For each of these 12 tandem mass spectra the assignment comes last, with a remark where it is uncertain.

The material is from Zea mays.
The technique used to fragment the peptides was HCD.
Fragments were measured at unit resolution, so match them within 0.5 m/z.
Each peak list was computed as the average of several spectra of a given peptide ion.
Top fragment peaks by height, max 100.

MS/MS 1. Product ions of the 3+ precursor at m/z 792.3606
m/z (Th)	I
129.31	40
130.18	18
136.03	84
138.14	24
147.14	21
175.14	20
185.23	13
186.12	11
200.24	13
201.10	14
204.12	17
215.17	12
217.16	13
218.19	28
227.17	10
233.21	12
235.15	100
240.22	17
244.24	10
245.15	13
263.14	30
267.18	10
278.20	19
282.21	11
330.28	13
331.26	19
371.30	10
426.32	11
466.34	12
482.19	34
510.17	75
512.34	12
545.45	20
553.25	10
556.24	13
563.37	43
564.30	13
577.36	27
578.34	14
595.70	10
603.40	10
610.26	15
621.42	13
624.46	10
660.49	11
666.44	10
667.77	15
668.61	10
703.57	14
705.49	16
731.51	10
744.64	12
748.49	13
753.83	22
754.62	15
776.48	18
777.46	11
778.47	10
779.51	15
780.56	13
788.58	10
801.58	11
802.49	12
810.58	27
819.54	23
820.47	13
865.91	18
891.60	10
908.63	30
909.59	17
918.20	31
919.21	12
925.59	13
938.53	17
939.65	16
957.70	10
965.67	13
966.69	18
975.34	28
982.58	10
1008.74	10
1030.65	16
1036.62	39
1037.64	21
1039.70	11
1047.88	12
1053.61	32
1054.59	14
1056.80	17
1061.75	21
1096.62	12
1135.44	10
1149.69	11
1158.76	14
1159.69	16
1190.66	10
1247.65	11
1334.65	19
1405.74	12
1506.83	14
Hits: {"DFYN[+0.9840]SQLTASGHDYDDTLLAK": 0.60, "DFYNSQ[+0.9840]LTASGHDYDDTLLAK": 0.40}
Same sequence; the site is what is uncertain.
Fragment annotation under the best match:
* 235.15 = a2
* 136.03 = immonium Y
* 1053.61 = y9
* 918.20 = y17^2
* 263.14 = b2
* 218.19 = y2
* 810.58 = y15^2
* 753.83 = y14^2
* 147.14 = y1
* 545.45 = y5
* 1334.65 = y12
* 331.26 = y3
* 966.69 = b17^2 or y18-18^2
* 938.53 = y8
* 610.26 = b5-18
* 667.77 = y12^2
* 1506.83 = y14
* 703.57 = y13^2
* 1054.59 = y9+i
* 245.15 = b2-18
* 1405.74 = y13
* 660.49 = y6
* 1247.65 = y11
* 426.32 = y4-18 or b3
* 1190.66 = y10
* 624.46 = y11^2

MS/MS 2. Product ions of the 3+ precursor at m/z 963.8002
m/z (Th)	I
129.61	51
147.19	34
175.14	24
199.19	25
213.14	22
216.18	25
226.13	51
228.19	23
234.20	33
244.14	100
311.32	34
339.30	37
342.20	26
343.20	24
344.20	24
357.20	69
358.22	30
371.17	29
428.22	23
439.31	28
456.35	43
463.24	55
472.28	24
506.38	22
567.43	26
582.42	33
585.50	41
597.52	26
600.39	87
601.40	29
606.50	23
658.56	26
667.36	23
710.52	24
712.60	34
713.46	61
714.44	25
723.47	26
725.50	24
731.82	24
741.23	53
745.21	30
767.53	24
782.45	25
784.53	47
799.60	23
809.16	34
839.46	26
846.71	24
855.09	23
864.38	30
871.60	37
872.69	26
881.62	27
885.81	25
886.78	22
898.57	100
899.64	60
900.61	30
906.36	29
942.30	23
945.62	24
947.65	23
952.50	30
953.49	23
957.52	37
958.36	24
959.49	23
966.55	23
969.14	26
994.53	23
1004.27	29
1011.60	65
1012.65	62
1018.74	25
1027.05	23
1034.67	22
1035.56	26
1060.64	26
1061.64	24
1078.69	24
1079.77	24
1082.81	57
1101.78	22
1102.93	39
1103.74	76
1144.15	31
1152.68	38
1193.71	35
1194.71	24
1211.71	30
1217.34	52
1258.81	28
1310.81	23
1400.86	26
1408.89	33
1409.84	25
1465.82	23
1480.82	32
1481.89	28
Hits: {"ENIVEVHSGIN[+0.9840]TDGPDEALNALHTQSK": 0.98}
Explained intensity: 47%
Residues whose order the peaks leave open: E1-N2, H7-I10, T12-D13, T24-Q25
Fragment annotation:
* 898.57 = y8
* 244.14 = b2
* 600.39 = y5
* 1103.74 = y21^2
* 357.20 = b3
* 1011.60 = y9
* 713.46 = y6
* 899.64 = y8+i
* 1082.81 = y10
* 463.24 = y4
* 741.23 = y14^2
* 226.13 = b2-18
* 784.53 = y7
* 456.35 = b4
* 585.50 = b5
* 339.30 = b3-18
* 1193.71 = b11
* 147.19 = y1
* 712.60 = y13^2
* 234.20 = y2
* 1480.82 = y14
* 1211.71 = y11
* 906.36 = y17^2
* 601.40 = y5+i
* 439.31 = b4-17
* 1481.89 = y14+i
* 567.43 = b5-18
* 597.52 = b11^2
* 1060.64 = b10-18
* 216.18 = a2 or y2-18
* 782.45 = b15^2
* 714.44 = y6+i
* 1078.69 = b10
* 767.53 = y7-17
* 606.50 = y11^2
* 506.38 = y9^2

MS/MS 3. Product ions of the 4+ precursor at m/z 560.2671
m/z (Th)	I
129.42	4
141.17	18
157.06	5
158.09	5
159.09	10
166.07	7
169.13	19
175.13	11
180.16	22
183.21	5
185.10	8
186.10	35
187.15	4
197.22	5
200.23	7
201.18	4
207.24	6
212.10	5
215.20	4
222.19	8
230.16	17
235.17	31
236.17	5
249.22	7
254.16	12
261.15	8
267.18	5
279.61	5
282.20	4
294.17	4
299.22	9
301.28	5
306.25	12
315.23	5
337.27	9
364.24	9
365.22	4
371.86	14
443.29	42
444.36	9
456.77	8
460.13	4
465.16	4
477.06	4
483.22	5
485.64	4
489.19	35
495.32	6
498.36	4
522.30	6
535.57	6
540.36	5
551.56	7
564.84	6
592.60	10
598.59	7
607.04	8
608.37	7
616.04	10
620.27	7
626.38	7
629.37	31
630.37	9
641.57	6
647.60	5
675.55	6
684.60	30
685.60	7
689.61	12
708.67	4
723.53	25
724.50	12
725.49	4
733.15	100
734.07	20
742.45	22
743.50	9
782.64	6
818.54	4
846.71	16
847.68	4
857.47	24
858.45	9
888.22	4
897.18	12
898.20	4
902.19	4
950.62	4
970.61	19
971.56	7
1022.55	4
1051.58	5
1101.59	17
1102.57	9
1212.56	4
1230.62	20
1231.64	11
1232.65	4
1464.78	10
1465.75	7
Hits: {"ANLM[+15.9949]TGAVPHEMLDLADHMR": 0.99}
Explained intensity: 54%
Residues whose order the peaks leave open: A1-N2, G6-A7, M12-L13, A16-D17
Fragment annotation:
* 733.15 = y12^2
* 443.29 = y3
* 489.19 = y12^3
* 186.10 = b2
* 629.37 = y5
* 684.60 = y11^2
* 857.47 = y7
* 742.45 = y6
* 1230.62 = y10
* 970.61 = y8 or y17^2
* 169.13 = b2-17
* 1101.59 = y9
* 846.71 = y15^2
* 371.86 = y6^2
* 897.18 = y16^2
* 306.25 = y2
* 1231.64 = y10+i
* 175.13 = y1
* 616.04 = y10^2
* 1464.78 = y12
* 444.36 = y3+i
* 1102.57 = y9+i
* 858.45 = y7+i
* 630.37 = y5+i
* 299.22 = b3
* 743.50 = y6+i
* 456.77 = y11^3
* 222.19 = y3^2
* 1465.75 = y12+i
* 782.64 = y13^2
* 315.23 = y5^2
* 282.20 = b3-17

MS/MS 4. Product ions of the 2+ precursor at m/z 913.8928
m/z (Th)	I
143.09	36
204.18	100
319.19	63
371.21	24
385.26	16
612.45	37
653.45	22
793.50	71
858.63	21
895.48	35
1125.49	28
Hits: {"AAIDSM[+15.9949]VNDTLMDDDGK": 0.50, "AAIDSMVNDTLM[+15.9949]DDDGK": 0.40}
Same sequence; the site is what is uncertain.
Fragment annotation under the best match:
* 204.18 = y2
* 793.50 = y7
* 319.19 = y3
* 143.09 = b2
* 371.21 = b4

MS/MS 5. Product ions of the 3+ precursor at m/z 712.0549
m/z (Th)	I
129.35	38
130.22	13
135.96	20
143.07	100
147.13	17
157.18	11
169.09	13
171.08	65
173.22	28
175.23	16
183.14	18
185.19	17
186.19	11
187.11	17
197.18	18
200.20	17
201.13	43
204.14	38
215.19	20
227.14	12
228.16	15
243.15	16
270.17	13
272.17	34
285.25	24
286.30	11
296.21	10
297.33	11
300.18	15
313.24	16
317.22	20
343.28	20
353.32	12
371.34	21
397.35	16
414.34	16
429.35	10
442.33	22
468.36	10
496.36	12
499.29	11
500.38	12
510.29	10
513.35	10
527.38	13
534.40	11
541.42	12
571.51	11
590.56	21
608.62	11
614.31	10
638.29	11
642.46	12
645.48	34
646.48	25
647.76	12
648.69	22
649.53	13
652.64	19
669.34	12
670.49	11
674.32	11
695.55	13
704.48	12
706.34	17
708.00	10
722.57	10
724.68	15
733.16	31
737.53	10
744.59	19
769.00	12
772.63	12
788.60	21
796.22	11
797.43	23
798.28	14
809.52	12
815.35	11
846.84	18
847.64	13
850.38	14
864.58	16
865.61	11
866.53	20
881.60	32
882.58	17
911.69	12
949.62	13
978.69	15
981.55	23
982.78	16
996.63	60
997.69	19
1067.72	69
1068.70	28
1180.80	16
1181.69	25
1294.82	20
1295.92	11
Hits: {"AVAAEVEGLNIAN[+0.9840]HVSQLIGK": 0.85, "AVAAEVEGLNIANHVSQ[+0.9840]LIGK": 0.10}
Same sequence; the site is what is uncertain.
Explained intensity: 41%
Residues whose order the peaks leave open: A1-V2, I11-A12, S16-L18
Fragment annotation under the best match:
* 143.07 = a2
* 1067.72 = y10 or b11
* 171.08 = b2
* 996.63 = y9
* 204.14 = y2
* 645.48 = y6
* 881.60 = y8
* 733.16 = y14^2
* 285.25 = a4
* 797.43 = y15^2
* 442.33 = b5
* 1294.82 = y12
* 317.22 = y3
* 997.69 = y9+i
* 744.59 = y7
* 882.58 = y8+i
* 706.34 = precursor-18^3
* 147.13 = y1
* 414.34 = a5
* 313.24 = b4
* 1180.80 = y11
* 864.58 = y8-17
* 704.48 = y13^2
* 642.46 = a7
* 541.42 = b6
* 911.69 = y17^2
* 1295.92 = y12+i
* 534.40 = y10^2 or b11^2
* 865.61 = y8-17+i
* 513.35 = a6

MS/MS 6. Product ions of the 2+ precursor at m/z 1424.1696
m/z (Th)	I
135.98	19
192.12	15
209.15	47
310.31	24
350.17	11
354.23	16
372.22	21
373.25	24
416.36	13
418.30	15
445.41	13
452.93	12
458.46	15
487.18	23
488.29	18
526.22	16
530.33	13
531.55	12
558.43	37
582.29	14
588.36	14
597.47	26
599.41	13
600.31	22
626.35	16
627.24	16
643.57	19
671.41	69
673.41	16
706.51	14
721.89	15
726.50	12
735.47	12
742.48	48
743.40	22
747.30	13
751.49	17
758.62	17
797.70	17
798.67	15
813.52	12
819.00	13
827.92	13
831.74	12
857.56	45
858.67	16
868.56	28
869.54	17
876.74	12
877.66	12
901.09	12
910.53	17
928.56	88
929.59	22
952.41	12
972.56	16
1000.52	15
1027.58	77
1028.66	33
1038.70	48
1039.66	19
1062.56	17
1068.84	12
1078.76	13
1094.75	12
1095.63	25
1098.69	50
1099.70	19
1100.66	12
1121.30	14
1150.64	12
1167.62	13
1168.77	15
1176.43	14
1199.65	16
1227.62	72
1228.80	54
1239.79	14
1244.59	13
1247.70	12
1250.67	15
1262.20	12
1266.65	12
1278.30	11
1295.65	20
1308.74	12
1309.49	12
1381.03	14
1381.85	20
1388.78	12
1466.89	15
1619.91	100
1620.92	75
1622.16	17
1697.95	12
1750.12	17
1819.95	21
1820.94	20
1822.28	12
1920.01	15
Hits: {"AHYDALADAVAEPAAN[+0.9840]VEGLAAEASEYK": 0.99}
Explained intensity: 54%
Residues whose order the peaks leave open: P13-A15, G19-L20, A24-E26, Y27-K28
Fragment annotation:
* 928.56 = b9
* 1027.58 = b10
* 1620.92 = y16
* 1227.62 = b12
* 671.41 = b6
* 1228.80 = b12+i
* 1098.69 = b11
* 742.48 = b7
* 1038.70 = y10
* 209.15 = b2
* 857.56 = b8
* 558.43 = b5
* 1028.66 = b10+i
* 868.56 = y8
* 597.47 = y5
* 310.31 = y2
* 487.18 = b4
* 929.59 = b9+i
* 743.40 = b7+i
* 372.22 = b3
* 1820.94 = y18
* 1381.85 = y13
* 1039.66 = y10+i
* 1099.70 = b11+i
* 869.54 = y8+i
* 910.53 = b9-18
* 1199.65 = a12
* 354.23 = b3-18
* 858.67 = b8+i
* 1920.01 = y19
* 1466.89 = b15
* 1167.62 = y11
* 530.33 = a5
* 726.50 = y6
* 1388.78 = y27^2
* 1266.65 = y12
* 1150.64 = y11-17

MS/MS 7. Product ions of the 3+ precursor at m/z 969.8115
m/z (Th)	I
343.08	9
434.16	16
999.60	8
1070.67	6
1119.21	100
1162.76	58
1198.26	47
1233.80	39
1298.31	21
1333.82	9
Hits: {"AVAAEAASPAAVEMGNGAAAPGLQRPDAMGR": 0.90}
Explained intensity: 97%
Residues whose order the peaks leave open: A1-A3, V12-D27, A28-R31
Fragment annotation:
* 1119.21 = y23^2
* 1162.76 = y24^2
* 1198.26 = y25^2
* 1233.80 = y26^2
* 1298.31 = y27^2
* 434.16 = y4
* 1333.82 = y28^2
* 999.60 = y20^2
* 1070.67 = y22^2

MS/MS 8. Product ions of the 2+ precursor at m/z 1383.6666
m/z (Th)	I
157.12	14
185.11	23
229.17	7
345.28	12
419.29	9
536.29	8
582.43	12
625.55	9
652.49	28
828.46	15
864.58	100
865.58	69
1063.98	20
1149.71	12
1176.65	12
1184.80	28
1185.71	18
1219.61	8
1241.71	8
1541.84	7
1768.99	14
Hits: {"AITLPGQGEIMDMMEVADPDAVHAVR": 0.90}
Explained intensity: 75%
Residues whose order the peaks leave open: A1-I2, T3-L4, P5-M11, D12-E15, V16-D18, P19-D20, A21-H23, A24-R26
Fragment annotation:
* 864.58 = y8
* 865.58 = y8+i
* 652.49 = y6
* 1184.80 = y22^2
* 185.11 = b2
* 828.46 = y15^2
* 157.12 = y1-18 or a2
* 1768.99 = y16-18
* 345.28 = y3
* 1149.71 = y11
* 536.29 = b6-17

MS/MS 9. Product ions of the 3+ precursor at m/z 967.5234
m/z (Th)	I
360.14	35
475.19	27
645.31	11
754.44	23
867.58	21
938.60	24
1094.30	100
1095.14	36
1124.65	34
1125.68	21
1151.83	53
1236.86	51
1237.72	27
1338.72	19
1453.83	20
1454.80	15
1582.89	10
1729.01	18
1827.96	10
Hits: {"EVSIGIDPYVVFQDVDWALLIGAKPR": 0.90}
Explained intensity: 74%
Residues whose order the peaks leave open: E1-I4, G5-I6, P8-V10, F12-Q13, V15-D16, L20-R26
Fragment annotation:
* 1094.30 = y19^2
* 1151.83 = y20^2
* 1236.86 = y22^2
* 1124.65 = y10
* 938.60 = y9
* 754.44 = y7
* 1125.68 = y10+i
* 867.58 = y8
* 1453.83 = y13
* 1338.72 = y12
* 1729.01 = y15
* 1454.80 = y13+i
* 1827.96 = y16

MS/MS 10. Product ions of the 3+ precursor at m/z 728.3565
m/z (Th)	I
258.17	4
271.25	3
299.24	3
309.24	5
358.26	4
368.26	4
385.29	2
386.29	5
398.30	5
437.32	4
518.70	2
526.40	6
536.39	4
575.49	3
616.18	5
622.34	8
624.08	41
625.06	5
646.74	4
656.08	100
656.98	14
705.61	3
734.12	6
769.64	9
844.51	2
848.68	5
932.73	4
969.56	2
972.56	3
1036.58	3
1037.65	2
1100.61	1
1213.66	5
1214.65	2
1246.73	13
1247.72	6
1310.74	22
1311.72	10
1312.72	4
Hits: {"DGFPASAAGVPPM[+15.9949]GHSTALQQK": 0.90}
Explained intensity: 57%
Residues whose order the peaks leave open: D1-F3, P4-A5, P12-M13, G14-K22
Fragment annotation:
* 656.08 = y12^2
* 1310.74 = y12
* 1311.72 = y12+i
* 769.64 = y15^2
* 622.34 = y19^3
* 734.12 = y14^2
* 848.68 = y17^2
* 1213.66 = y11
* 386.29 = y3-17
* 258.17 = y2-17
* 932.73 = y19^2
* 575.49 = b6
* 705.61 = y13^2
* 969.56 = y9
* 385.29 = y3-18

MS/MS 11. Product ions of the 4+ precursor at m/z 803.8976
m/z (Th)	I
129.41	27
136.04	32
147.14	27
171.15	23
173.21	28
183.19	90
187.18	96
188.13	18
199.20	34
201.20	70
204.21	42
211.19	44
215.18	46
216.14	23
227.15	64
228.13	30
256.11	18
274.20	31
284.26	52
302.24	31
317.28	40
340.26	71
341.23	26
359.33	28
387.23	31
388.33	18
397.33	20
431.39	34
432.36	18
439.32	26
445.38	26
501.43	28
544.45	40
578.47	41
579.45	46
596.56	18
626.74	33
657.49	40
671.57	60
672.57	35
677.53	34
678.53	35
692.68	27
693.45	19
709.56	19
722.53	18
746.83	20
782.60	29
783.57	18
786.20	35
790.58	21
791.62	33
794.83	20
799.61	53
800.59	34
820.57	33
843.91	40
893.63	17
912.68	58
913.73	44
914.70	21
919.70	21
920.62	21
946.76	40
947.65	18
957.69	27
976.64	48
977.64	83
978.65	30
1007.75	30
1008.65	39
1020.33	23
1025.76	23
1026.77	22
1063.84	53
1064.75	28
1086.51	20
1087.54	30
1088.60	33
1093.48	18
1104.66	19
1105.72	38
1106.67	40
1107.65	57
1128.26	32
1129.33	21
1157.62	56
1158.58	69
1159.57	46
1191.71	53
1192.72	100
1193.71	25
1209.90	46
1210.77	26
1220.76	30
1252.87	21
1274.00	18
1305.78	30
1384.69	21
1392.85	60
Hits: {"EVPIEVQYESFGTYHEIYAHYLVVGNR": 0.99}
Explained intensity: 21%
Residues whose order the peaks leave open: E1-I4, E5-V6, G12-Y14, H15-I17, V24-R27
Fragment annotation:
* 201.20 = a2
* 1063.84 = y18^2
* 799.61 = precursor-18^4
* 1191.71 = y10
* 1209.90 = y20^2
* 544.45 = y5
* 946.76 = y16^2
* 657.49 = y6
* 786.20 = y13^2
* 820.57 = y7
* 1128.26 = y19^2
* 136.04 = immonium Y
* 1087.54 = b9
* 957.69 = y8
* 439.32 = b4
* 445.38 = y4
* 1020.33 = y17^2
* 1384.69 = b23^2
* 709.56 = y18^3
* 596.56 = y10^2
* 1274.00 = y21^2
* 1093.48 = b18^2

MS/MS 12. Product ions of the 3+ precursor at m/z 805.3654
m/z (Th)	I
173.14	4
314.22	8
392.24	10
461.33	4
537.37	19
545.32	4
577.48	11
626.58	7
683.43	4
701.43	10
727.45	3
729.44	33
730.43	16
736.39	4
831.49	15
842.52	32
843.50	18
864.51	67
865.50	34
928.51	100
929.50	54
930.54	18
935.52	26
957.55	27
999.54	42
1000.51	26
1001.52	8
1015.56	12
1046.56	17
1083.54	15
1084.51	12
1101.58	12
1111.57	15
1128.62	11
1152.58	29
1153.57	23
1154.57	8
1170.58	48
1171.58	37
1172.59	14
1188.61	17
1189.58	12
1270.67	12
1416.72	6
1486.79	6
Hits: {"DSEFHLLDGSSVQAPFM[+15.9949]SSTDK": 0.90}
Explained intensity: 57%
Residues whose order the peaks leave open: D1-L7, G9-S10, V12-Q13, F16-M17, S18-K22
Fragment annotation:
* 928.51 = y8
* 929.50 = y8+i
* 1170.58 = b11-18
* 999.54 = y9
* 1171.58 = b11-18+i
* 729.44 = b6 or y14^2
* 842.52 = b7
* 957.55 = b8
* 1000.51 = y9+i
* 537.37 = y5
* 1188.61 = b11
* 831.49 = y7
* 1083.54 = b10-18
* 1101.58 = b10
* 1189.58 = b11+i
* 1084.51 = b10-18+i
* 314.22 = b3-18
* 1486.79 = b14
* 461.33 = b4-18